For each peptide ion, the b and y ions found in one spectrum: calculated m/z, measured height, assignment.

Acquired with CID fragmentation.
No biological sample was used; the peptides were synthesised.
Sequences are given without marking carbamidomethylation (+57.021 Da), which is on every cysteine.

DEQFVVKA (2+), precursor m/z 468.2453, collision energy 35
218.150	40	y2
245.077	18	b2
317.218	21	y3
346.211	8	y6++
373.135	12	b3
410.732	3	y7++
416.287	14	y4
423.721	62	b7++
520.204	14	b4
563.355	24	y5
619.272	28	b5
691.414	29	y6
718.341	100	b6
846.436	5	b7

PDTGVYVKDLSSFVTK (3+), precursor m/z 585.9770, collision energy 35
213.087	9	b2
248.160	4	y2
314.135	5	b3
347.229	2	y3
371.156	1	b4
391.226	1	y7++
470.225	8	b5
488.243	12	b9++
494.297	3	y4
512.787	15	y9++
544.785	3	b10++
562.322	6	y10++
581.329	3	y5
633.288	8	b6
643.853	19	y11++
668.361	23	y6
693.387	6	y12++
705.351	2	b13++
721.898	25	y13++
732.356	10	b7
754.885	1	b14++
772.422	100	y14++
781.445	14	y7
805.409	2	b15++
829.935	70	y15++
860.451	3	b8
896.472	32	y8
1024.567	7	y9
1123.636	2	y10

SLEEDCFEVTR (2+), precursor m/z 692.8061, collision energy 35
201.123	9	b2
276.167	51	y2
330.166	18	b3
375.235	58	y3
406.192	4	y6++
459.209	16	b4
463.705	5	y7++
504.278	58	y4
528.227	2	y8++
574.235	24	b5
592.748	84	y9++
649.290	8	y10++
651.346	50	y5
734.266	12	b6
811.377	54	y6
881.335	18	b7
926.404	92	y7
1010.377	27	b8
1055.446	100	y8
1109.446	29	b9
1184.489	76	y9
1210.493	12	b10